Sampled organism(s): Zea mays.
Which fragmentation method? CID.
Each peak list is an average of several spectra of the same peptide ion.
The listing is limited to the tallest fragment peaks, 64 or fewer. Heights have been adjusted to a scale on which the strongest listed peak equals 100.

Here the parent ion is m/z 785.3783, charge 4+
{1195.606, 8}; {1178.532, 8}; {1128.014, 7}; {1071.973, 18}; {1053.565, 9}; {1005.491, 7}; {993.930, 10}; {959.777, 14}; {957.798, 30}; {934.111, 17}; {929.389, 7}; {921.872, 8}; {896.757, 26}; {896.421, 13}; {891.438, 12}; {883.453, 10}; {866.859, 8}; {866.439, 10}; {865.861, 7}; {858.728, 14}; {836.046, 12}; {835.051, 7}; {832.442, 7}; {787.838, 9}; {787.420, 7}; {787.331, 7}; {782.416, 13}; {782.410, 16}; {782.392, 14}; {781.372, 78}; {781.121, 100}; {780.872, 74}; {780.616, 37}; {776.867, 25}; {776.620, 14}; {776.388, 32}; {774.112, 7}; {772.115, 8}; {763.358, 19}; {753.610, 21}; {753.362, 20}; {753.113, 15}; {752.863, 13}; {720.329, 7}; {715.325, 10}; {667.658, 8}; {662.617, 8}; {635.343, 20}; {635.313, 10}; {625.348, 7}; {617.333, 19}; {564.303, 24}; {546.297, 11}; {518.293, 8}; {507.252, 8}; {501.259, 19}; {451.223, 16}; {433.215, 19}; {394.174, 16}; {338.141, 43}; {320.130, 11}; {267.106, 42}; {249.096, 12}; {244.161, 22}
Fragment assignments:
mz,ion
244.161,y2
763.358,y7
891.438,y8
1005.491,y9
993.930,y16²⁺
1071.973,y18²⁺
896.757,y23³⁺
753.113,y26⁴⁺
267.106,b2
338.141,b3
451.223,b4
564.303,b5
635.343,b6
782.416,b7
883.453,b8
1053.565,b10
249.096,b2-H2O
320.130,b3-H2O
433.215,b4-H2O
546.297,b5-H2O
617.333,b6-H2O
518.293,b10-H2O²⁺
780.872,p-H2O⁴⁺
781.121,p-NH3⁴⁺
753.362,y26⁴⁺ isotope
753.610,y26⁴⁺ 2nd isotope
781.372,p-NH3⁴⁺ isotope
Sequence: EHALLAFTLGVKQ(+0.98)MIC(+57.02)C(+57.02)C(+57.02)NKMDATTPK [65%]; EHALLAFTLGVKQMIC(+57.02)C(+57.02)C(+57.02)N(+0.98)KMDATTPK [35%]
The peaks do not settle the modification site.
Source protein: Elongation factor 1-alpha (EF1A, Q41803); Residues: 135-161; Species: Zea mays